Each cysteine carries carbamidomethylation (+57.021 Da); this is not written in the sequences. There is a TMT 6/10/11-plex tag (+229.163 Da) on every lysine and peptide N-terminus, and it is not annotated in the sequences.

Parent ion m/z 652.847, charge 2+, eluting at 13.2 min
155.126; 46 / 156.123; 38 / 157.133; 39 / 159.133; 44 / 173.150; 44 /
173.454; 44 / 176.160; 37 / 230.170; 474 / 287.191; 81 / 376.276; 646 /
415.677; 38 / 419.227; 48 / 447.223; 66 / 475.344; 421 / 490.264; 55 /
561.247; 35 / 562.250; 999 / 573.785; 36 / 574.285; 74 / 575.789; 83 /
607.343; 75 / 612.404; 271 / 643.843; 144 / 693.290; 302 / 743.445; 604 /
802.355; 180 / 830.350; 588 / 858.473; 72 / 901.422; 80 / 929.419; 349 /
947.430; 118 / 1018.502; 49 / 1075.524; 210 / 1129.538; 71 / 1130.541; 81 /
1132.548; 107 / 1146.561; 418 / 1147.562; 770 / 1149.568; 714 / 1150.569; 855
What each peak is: 376.276 -> y1 | 475.344 -> y2 | 612.404 -> y3 | 743.445 -> y4 | 858.473 -> y5 | 1018.502 -> y6 | 287.191 -> b1 | 447.223 -> b2 | 562.250 -> b3 | 693.290 -> b4 | 830.350 -> b5 | 415.677 -> b5^2+ | 929.419 -> b6 | 419.227 -> a2 | 802.355 -> a5 | 901.422 -> a6 | 643.843 -> prec-H2O^2+ | 230.170 -> intact tag
Top candidate: GCDMHVK, probability 99%
Modifications: only the fixed ones; Elemental formula: C49[13C]8H95N13[15N]2O15S2; Theoretical neutral mass: 1303.6783 Da; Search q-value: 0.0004; Protein: Sperm acrosome-associated protein 5 (SPACA5, Q96QH8); Location: 146-152; Species: Homo sapiens; Neutral mass: 1303.679 Da; Order taken from the database: none

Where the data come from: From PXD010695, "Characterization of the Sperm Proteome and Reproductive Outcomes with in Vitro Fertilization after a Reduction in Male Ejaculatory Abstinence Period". Sample: Homo sapiens. The sample: material: sperm from semen; clinical group: normal. enzyme=trypsin. Fragmentation by HCD; spectra measured on Orbitrap Fusion.